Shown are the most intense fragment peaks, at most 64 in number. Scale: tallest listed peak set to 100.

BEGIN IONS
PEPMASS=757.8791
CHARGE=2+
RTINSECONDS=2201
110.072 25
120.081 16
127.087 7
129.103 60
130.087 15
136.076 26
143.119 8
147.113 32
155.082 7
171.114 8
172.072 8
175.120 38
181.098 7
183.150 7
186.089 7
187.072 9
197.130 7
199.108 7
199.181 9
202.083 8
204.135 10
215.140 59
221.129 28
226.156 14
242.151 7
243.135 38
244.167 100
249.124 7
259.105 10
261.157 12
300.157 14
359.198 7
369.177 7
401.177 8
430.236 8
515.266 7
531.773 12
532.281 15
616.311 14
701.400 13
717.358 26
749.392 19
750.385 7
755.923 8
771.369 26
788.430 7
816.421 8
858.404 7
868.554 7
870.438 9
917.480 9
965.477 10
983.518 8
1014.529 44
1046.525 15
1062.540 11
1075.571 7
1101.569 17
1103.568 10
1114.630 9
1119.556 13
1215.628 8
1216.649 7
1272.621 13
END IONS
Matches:
  LEGNSPTVTWADPK 99%
PTMs: none
Monoisotopic mass: 1513.7413 Da
Error: +1.6 ppm
Neutral mass: 1513.744 Da
Residues whose order the peaks leave open: L1-E2, W10-A11
Ion assignments:
129.103 y1-H2O
130.087 y1-NH3
147.113 y1
171.114 internal PT-CO
172.072 internal GN
181.098 internal PT-H2O
187.072 internal EG
199.108 internal PT
202.083 internal NS
215.140 a2
226.156 y2-H2O
243.135 b2
244.167 y2
259.105 internal GNS
300.157 b3
359.198 y3
616.311 y5
717.358 y6
816.421 y7
917.480 y8
1014.529 y9
1101.569 y10
1272.621 y12

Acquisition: Protein cleavage by trypsin. For these spectra the fragmentation method was HCD.